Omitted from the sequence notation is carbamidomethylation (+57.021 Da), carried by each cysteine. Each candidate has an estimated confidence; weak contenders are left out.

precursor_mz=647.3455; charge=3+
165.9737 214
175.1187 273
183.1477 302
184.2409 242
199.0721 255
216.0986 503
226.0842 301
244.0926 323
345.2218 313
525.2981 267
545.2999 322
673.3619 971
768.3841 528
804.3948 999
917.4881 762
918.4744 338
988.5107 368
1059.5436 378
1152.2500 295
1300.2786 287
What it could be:
1) NEPLSGAVIAAIMQEAGLR (0.99)
Elemental formula: C83H142N24O27S; Theoretical neutral mass: 1939.0197 Da; Bonds covered: 10 of 18; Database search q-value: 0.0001; Species: Aspergillus brasiliensis; Residues whose order the peaks leave open: N1-E2, P3-V8, E15-A16, G17-L18
Annotation:
y1 175.1187
a2 216.0986
b2-H2O 226.0842
b2 244.0926
y3 345.2218
PLSGAV internal 525.2981
y5 545.2999
y6 673.3619
b8 768.3841
y7 804.3948
y8 917.4881
y9 988.5107
y10 1059.5436

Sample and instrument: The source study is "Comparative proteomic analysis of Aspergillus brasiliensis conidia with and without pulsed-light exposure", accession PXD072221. Sample organism: Aspergillus brasiliensis CBS 101740. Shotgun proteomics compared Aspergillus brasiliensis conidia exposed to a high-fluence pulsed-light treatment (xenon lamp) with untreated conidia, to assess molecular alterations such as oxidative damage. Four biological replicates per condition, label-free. Proteins briefly migrated in SDS-PAGE, excised as a single band, cysteines alkylated, trypsin digested; label-free LC-MS/MS on a Q Exactive HF. Experimental condition: strain: CBS 101740; material: conidia; treatment: pulsed light; dose: 1.24 J/cm2. The protease here was trypsin. Data acquired on Q Exactive HF.